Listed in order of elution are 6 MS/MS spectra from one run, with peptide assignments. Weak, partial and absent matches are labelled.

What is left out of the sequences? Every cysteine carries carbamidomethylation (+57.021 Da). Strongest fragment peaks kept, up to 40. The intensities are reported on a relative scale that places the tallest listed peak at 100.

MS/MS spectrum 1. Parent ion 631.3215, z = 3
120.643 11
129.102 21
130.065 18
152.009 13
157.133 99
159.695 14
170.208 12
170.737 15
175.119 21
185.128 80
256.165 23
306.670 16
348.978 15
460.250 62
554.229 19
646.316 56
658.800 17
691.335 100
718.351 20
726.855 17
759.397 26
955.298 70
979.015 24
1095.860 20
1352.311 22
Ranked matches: {"ALASPAPHNHHLADGVER": "90%"}
Calculated monoisotopic mass: 1890.9449 Da
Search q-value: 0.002
Peak identities:
* 691.335 = y(12)^2
* 157.133 = a(2)
* 185.128 = b(2)
* 460.250 = y(4)
* 646.316 = y(6)
* 759.397 = y(7)
* 256.165 = b(3)
* 175.119 = y(1)
* 726.855 = y(13)^2

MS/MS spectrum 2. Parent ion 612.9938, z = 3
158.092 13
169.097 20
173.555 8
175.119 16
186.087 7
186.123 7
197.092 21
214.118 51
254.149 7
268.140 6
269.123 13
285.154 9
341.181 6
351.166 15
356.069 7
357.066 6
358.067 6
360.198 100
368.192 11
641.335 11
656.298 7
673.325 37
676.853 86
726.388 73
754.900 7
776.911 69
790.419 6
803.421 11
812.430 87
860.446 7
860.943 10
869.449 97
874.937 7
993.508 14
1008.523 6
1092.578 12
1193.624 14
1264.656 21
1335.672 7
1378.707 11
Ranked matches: {"VNATVAQQRPVPTDQGR": "99%"}
Calculated monoisotopic mass: 1835.9602 Da
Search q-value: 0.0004
Peak identities:
* 360.198 = y(3)
* 869.449 = y(8)
* 812.430 = b(8)
* 676.853 = y(12)^2
* 726.388 = y(13)^2
* 776.911 = y(14)^2
* 214.118 = b(2)
* 673.325 = y(6)
* 197.092 = b(2)-NH3
* 175.119 = y(1)
* 158.092 = y(1)-NH3
* 641.335 = y(11)^2
* 368.192 = b(4)-H2O
* 803.421 = b(15)^2
* 860.943 = y(16)-NH3^2
* 285.154 = b(3)
* 656.298 = y(6)-NH3
* 186.087 = internal NA
* 186.123 = a(2)
* 860.446 = y(16)-H2O^2
* 1335.672 = y(12)-NH3
* 1008.523 = y(9)-NH3

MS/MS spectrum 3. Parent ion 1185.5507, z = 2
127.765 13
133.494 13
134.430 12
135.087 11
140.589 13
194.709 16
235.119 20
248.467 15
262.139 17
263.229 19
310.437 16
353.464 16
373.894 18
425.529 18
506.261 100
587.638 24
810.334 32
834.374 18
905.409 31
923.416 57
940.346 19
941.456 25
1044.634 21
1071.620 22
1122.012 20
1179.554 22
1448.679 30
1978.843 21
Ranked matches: {"AADGSSPHSLPNASGSGVANSPFDK": "60%"}
Peak identities:
* 506.261 = y(4)
* 923.416 = b(10)
* 810.334 = b(9)
* 905.409 = b(10)-H2O
* 941.456 = y(19)^2
* 262.139 = y(2)

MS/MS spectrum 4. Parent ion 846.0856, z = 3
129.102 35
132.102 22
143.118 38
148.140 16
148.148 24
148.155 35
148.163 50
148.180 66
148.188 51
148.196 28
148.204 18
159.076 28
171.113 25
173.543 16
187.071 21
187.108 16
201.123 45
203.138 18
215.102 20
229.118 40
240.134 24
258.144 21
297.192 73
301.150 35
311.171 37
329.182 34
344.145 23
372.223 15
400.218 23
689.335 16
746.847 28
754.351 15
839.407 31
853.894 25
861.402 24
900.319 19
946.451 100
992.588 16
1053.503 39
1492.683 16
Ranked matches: {"AVSAAPAKPAKPQDDDDVDVDIDAI": "90%"}
Calculated monoisotopic mass: 2535.2340 Da
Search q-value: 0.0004
Peak identities:
* 946.451 = b(19)^2
* 297.192 = internal PAK
* 1053.503 = b(21)^2
* 143.118 = a(2)
* 311.171 = b(4)-H2O
* 329.182 = b(4)
* 839.407 = b(17)^2
* 171.113 = b(2)
* 240.134 = b(3)-H2O
* 400.218 = b(5)
* 344.145 = internal DID
* 132.102 = y(1)
* 258.144 = b(3)
* 203.138 = y(2)
* 992.588 = b(11)
* 372.223 = a(5)

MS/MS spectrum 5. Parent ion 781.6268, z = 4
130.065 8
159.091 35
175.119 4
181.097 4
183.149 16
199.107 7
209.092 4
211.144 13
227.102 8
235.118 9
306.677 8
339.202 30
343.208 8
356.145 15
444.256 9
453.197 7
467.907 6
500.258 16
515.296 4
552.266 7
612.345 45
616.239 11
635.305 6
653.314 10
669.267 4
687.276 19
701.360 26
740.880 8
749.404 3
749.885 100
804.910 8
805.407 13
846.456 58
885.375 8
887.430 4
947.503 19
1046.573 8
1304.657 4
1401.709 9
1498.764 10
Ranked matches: {"ESWPGMGSGEAPTPLQPPEEVTPHPATPAR": "90%"}
Calculated monoisotopic mass: 3122.4767 Da
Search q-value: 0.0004
Source protein: Kinesin-like protein KIF1C (KIF1C, O43896)
Peak identities:
* 749.885 = y(14)^2
* 846.456 = y(8)
* 612.345 = y(6)
* 159.091 = Imm-W
* 339.202 = internal PLQ
* 701.360 = y(13)^2
* 947.503 = y(9)
* 500.258 = y(14)^3
* 183.149 = internal PL-CO
* 356.145 = internal PEE
* 211.144 = internal PL
* 805.407 = y(15)-NH3^2
* 653.314 = internal PPEEVT
* 1498.764 = y(14)
* 235.118 = internal PH
* 1401.709 = y(13)
* 444.256 = y(4)
* 1046.573 = y(10)
* 804.910 = y(15)-H2O^2
* 740.880 = y(14)-H2O^2
* 227.102 = internal PE
* 306.677 = y(6)^2
* 343.208 = y(3)
* 552.266 = internal PPEEV
* 453.197 = internal PPEE
* 199.107 = internal PT
* 467.907 = y(13)^3
* 175.119 = y(1)
* 181.097 = internal PT-H2O
* 1304.657 = y(12)
* 515.296 = y(5)
* 209.092 = internal PE-H2O
* 749.404 = y(7)

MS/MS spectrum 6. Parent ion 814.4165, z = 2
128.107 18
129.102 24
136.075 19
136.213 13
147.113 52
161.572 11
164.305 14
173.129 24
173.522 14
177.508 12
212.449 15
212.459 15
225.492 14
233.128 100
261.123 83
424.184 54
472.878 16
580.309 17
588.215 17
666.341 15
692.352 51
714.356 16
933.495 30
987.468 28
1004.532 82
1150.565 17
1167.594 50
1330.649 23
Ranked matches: {"VTPYYALQHNFFK": "99%"}
Calculated monoisotopic mass: 1626.8195 Da
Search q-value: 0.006
Peak identities:
* 233.128 = internal PY-CO
* 261.123 = internal PY
* 1004.532 = y(8)
* 424.184 = internal PYY
* 147.113 = y(1)
* 692.352 = y(5)
* 1167.594 = y(9)
* 933.495 = y(7)
* 129.102 = y(1)-H2O
* 173.129 = a(2)
* 1330.649 = y(10)
* 136.075 = Imm-Y
* 1150.565 = y(9)-NH3
* 714.356 = y(11)^2

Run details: Proteins were cut into peptides with trypsin. MS instrument: Orbitrap Fusion.